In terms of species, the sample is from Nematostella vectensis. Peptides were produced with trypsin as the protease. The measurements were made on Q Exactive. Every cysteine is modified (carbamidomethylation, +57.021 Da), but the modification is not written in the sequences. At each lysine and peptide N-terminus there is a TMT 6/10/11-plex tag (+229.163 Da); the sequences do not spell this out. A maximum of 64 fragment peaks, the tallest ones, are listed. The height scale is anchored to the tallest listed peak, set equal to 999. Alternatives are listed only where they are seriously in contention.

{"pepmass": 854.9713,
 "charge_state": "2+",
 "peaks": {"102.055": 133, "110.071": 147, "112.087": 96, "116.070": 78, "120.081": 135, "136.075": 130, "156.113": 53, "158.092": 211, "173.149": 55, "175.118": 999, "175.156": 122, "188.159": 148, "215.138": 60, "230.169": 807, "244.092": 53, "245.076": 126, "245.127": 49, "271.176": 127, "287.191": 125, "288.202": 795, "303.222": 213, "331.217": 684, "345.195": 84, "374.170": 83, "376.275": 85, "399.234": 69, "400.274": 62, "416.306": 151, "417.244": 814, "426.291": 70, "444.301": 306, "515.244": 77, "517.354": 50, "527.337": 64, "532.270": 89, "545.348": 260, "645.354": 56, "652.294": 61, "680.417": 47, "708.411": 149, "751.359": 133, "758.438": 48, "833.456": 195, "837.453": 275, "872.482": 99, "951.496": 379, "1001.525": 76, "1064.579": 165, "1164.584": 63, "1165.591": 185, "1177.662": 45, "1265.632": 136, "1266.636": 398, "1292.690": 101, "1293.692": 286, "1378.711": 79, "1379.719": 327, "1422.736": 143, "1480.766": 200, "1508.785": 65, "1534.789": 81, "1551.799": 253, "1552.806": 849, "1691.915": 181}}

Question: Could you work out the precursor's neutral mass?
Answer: Neutral mass: 1707.928 Da; formula: (m/z − 1.00728) × 2.

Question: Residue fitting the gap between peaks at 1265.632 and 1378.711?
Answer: gap=113.079; residue=leucine or isoleucine (L/I); residue mass=113.084

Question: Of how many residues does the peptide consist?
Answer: Length: 12 residues.

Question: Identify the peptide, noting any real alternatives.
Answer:
1. TITYENLIDELR 99%

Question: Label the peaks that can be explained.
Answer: 102.055 -> Imm-E, 112.087 -> Imm-R-NH3, 136.075 -> Imm-Y, 158.092 -> y1-NH3, 175.118 -> y1, 215.138 -> int(IT), 230.169 -> whole tag, 244.092 -> int(EN), 245.076 -> int(DE), 271.176 -> y2-NH3, 288.202 -> y2, 303.222 -> a1, 331.217 -> b1, 399.234 -> y3-H2O, 416.306 -> a2, 417.244 -> y3, 426.291 -> b2-H2O, 444.301 -> b2, 515.244 -> y4-NH3, 517.354 -> a3, 527.337 -> b3-H2O, 532.270 -> y4, 545.348 -> b3, 645.354 -> y5, 680.417 -> a4, 708.411 -> b4, 758.438 -> y6, 837.453 -> b5, 872.482 -> y7, 951.496 -> b6, 1001.525 -> y8, 1064.579 -> b7, 1164.584 -> y9, 1177.662 -> b8, 1265.632 -> y10, 1292.690 -> b9, 1378.711 -> y11

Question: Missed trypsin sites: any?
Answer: No missed cleavages.

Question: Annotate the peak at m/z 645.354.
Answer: That's y5 at m/z 645.354, in other words the last 5 residues (IDELR), charge 1+.

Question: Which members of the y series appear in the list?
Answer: y1, y2, y3, y4, y5, y6, y7, y8, y9, y10 and y11.

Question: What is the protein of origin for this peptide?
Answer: Laminin subunit beta-1 (NEMVEDRAFT_v1g187372, A7S9X8), residues 1718 to 1729.